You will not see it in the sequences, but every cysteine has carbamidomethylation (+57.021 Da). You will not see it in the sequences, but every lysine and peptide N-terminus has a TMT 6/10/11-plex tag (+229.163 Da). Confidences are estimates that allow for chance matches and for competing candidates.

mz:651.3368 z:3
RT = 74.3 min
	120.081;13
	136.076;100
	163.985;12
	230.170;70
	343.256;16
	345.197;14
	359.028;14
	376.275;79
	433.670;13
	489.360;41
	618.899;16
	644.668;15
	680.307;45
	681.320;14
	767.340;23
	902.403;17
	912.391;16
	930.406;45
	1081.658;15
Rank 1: DYGDSYLQEYLK 0.99
Modifications: only the fixed ones
Molecular formula: C84[13C]8H136N16[15N]2O28
Precursor error: -4.9 ppm
Backbone bonds with an ion: 6 of 11
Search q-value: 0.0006
Species: Danio rerio
Neutral mass: 1950.989 Da
Residues whose order the peaks leave open: Y2-D4, L7-Y10
Labelled peaks:
136.076,immonium Y
376.275,y1
230.170,whole tag
930.406,b6
680.307,b4
489.360,y2
767.340,b5
902.403,a6
912.391,b6-H2O
345.197,b1

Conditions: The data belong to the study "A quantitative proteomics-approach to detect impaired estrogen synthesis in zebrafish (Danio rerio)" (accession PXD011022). The sample was prepared from Danio rerio. The sample: material: liver; time: 21 days exposure. The proteins underwent trypsin digestion. The mass spectrometer used for acquisition was Q Exactive.